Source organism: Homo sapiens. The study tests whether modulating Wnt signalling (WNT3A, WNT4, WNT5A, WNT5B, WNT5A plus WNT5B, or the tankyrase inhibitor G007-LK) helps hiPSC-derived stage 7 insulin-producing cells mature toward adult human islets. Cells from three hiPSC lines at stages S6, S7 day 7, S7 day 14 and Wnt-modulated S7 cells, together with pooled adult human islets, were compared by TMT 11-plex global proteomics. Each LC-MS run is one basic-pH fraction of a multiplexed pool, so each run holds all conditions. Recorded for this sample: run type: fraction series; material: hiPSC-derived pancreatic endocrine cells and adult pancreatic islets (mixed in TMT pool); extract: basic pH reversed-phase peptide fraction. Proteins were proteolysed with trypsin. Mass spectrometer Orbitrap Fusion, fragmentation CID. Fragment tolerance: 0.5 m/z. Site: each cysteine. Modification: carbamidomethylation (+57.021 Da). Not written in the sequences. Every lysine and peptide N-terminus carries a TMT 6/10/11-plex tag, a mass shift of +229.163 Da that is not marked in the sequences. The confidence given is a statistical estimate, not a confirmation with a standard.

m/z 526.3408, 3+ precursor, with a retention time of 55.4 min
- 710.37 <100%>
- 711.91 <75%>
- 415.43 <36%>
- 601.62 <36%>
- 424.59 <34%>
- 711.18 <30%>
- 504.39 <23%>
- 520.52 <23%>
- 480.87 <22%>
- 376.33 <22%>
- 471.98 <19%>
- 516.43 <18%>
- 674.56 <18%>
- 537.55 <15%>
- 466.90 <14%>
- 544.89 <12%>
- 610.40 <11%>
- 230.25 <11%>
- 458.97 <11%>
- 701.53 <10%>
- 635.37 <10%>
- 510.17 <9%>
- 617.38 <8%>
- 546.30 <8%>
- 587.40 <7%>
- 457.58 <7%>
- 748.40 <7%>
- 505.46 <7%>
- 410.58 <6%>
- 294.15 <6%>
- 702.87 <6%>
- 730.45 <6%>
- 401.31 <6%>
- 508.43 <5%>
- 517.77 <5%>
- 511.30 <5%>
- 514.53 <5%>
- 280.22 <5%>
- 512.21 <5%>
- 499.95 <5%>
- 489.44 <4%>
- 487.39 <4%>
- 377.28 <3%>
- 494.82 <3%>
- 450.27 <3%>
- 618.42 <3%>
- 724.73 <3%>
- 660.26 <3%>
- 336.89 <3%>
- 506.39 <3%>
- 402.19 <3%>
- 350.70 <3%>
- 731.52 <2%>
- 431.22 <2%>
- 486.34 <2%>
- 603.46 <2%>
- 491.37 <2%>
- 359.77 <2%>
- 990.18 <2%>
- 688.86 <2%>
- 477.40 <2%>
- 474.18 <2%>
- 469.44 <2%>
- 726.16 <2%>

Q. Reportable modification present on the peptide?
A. No, nothing to report.

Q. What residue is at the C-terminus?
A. K, lysine.

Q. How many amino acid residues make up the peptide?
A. 7 residues in total.

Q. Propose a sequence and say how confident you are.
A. KLELMQK (95%)

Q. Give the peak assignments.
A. b3^2+ (415.43), b6^2+ (601.62), y2 (504.39), precursor-H2O^3+ (520.52), y1 (376.33), b4^2+ (471.98), b5^2+ (537.55), y3 (635.37), y3-H2O (617.38), b1 (587.40), y4 (748.40), y2 isotope (505.46), y1 isotope (377.28), y2-H2O (486.34)

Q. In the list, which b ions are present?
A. b1, b3, b4, b5 and b6.

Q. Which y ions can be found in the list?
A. y1, y2, y3 and y4.

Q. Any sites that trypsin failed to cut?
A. Missed sites: 1, after K1.

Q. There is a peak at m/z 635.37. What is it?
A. The ion y3 gives the peak at m/z 635.37; it corresponds to the last 3 residues (MQK), charge 1+.